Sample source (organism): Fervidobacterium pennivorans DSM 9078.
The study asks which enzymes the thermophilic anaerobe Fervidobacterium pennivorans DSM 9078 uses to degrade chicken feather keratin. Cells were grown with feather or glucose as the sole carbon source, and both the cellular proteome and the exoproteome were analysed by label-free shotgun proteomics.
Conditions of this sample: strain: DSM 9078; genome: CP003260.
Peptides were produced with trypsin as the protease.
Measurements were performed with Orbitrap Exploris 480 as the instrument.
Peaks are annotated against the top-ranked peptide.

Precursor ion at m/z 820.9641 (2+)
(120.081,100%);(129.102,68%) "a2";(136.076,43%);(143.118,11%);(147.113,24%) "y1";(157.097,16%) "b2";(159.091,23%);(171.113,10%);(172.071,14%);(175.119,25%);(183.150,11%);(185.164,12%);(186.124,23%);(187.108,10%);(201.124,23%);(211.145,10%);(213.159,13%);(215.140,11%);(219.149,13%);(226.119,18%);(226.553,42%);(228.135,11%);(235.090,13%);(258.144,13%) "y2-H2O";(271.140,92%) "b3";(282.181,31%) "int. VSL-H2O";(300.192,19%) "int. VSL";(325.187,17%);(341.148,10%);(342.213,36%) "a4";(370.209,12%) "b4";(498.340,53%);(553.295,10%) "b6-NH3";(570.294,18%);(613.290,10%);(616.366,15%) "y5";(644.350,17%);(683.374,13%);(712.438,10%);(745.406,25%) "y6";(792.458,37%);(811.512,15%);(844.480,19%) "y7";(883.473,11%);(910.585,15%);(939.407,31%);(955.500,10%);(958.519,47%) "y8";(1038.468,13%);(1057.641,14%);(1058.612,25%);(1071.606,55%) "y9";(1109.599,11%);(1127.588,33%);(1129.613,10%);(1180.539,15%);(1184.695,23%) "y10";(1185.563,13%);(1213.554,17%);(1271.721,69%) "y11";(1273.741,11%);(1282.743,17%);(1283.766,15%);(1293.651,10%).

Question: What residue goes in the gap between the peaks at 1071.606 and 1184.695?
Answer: The interval measures 113.089 and matches leucine or isoleucine (L/I), residue mass 113.084.

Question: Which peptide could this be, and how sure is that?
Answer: VGNVSLLNVENLIEK - almost certain

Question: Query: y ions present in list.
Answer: y1, y5, y6, y7, y8, y9, y10 and y11.

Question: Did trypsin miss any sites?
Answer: Zero missed sites.

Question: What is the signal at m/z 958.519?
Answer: The signal at m/z 958.519 is annotated y8: the last 8 residues (NVENLIEK), charge 1+.